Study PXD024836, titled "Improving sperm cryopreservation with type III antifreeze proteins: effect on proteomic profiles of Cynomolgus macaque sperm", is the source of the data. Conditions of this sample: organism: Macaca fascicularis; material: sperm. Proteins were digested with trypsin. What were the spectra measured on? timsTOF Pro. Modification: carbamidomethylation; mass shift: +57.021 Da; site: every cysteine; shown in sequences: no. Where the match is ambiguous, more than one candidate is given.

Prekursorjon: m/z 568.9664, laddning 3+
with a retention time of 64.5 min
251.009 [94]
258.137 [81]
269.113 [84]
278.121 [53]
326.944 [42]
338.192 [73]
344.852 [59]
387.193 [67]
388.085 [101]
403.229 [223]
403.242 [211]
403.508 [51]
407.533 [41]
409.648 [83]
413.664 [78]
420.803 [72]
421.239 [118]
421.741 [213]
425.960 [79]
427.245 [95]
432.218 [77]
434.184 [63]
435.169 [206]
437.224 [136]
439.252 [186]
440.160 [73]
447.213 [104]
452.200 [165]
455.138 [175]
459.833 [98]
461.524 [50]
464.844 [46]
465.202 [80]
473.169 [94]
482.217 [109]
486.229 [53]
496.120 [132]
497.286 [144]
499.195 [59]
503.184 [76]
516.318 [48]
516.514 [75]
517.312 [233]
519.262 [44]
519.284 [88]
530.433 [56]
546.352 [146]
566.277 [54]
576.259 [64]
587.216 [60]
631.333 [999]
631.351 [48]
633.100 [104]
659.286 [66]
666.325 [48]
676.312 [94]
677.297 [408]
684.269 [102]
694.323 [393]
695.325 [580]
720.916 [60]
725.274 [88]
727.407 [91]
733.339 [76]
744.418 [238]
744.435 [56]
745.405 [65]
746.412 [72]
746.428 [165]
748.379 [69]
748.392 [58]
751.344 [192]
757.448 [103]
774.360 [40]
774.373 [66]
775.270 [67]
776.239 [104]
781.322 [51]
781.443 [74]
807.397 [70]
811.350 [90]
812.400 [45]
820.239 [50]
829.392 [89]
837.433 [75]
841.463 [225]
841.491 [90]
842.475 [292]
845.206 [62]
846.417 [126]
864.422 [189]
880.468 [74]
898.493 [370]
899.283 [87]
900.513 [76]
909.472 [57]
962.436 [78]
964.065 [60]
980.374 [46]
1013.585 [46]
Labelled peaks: {"403.229": "y(3)", "516.318": "y(4)", "631.333": "y(5)", "744.418": "y(6)", "841.463": "y(7)", "421.239": "y(7)^2", "898.493": "y(8)", "452.200": "b(3)", "694.323": "b(5)", "807.397": "b(6)", "864.422": "b(7)", "880.468": "y(8)-H2O", "497.286": "y(9)-H2O^2", "434.184": "b(3)-H2O", "435.169": "b(3)-NH3", "676.312": "b(5)-H2O", "677.297": "b(5)-NH3", "846.417": "b(7)-H2O", "437.224": "internal HWL", "439.252": "internal PLDL"}
Ranked matches:
  QHWLEIGPLDLVER 99%
Modified residues: none
Chemical formula: C78H121N21O22
Monoisotopic mass: 1703.8995 Da
Neutral mass: 1703.877 Da